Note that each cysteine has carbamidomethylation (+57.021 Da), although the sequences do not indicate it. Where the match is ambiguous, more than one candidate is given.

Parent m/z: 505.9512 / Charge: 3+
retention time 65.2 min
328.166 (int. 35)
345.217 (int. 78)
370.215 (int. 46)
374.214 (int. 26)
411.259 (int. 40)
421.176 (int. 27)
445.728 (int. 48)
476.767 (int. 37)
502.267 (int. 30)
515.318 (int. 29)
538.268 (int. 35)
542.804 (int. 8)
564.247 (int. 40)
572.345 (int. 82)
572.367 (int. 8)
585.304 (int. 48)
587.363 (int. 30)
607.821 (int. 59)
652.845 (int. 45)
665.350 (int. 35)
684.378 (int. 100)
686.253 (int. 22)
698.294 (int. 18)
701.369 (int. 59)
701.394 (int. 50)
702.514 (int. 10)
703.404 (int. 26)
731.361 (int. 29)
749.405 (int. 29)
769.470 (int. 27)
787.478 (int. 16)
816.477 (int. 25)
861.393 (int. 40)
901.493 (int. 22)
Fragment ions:
345.22,y3
515.32,y5
572.35,y6
701.39,y7
901.49,y9
502.27,b4
684.38,b6-H2O
Best match: KLEMLSLEGGLPTK [90%]
Mods: none | Chemical formula: C67H118N16O21S | Precursor mass error: -4.0 ppm | Intensity explained: 31% | Bonds covered: 6 of 13 | Taxon: Flavobacterium johnsoniae | Residues whose order the peaks leave open: K1-M4, S6-L7, G10-L11, P12-K14

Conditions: Sample source (organism): Flavobacterium johnsoniae. Recorded for this sample: medium: CYE medium. Cleaved with trypsin. Measured on timsTOF Pro.